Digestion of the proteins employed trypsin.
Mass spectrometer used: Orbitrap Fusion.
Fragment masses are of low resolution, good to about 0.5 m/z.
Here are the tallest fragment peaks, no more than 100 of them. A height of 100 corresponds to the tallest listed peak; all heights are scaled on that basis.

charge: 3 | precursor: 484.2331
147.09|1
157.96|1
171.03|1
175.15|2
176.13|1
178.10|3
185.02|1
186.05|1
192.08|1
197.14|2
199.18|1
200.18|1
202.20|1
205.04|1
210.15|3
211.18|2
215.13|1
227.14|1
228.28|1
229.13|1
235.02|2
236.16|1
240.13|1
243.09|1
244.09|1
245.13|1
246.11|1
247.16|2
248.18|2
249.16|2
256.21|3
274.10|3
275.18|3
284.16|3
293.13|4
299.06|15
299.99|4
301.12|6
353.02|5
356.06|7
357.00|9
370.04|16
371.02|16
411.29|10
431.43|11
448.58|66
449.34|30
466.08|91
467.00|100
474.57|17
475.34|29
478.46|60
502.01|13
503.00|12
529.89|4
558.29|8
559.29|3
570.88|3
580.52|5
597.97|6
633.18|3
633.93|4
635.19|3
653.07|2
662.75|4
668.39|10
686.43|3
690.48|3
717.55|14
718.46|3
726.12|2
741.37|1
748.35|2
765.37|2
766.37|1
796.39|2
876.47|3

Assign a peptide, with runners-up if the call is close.
#1 QYTKDEQFYTK (99%)

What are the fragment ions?
b2-H2O = 274.10; y3 = 411.29; y7++ = 466.08; precursor-H2O+++ = 478.46; y8++ = 529.89; y4 = 558.29; y4 isotope = 559.29; y9++ = 580.52; y5-H2O = 668.39; y5 = 686.43